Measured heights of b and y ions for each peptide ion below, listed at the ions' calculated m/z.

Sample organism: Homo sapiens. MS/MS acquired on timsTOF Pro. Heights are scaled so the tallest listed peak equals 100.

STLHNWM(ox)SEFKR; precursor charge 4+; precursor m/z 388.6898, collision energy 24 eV
303.21 67 y2
333.68 76 y5++
439.23 48 b4
450.28 66 y3
557.26 100 y8++
579.32 7 y4
666.36 70 y5

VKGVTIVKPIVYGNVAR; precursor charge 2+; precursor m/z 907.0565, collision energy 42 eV
485.31 23 b5
598.39 65 b6
697.46 52 b7
825.56 84 b8
988.56 47 y9
1116.65 56 y10
1134.76 50 b11
1328.80 53 y12
1429.85 100 y13

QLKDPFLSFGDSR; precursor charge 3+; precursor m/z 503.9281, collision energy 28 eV
262.15 49 y2
377.18 49 y3
391.20 100 y7++
434.20 48 y4
485.27 68 b4
581.27 51 y5
582.32 29 b5
668.30 72 y6
668.33 40 b12++
729.39 40 b6
781.38 39 y7
1248.63 14 b11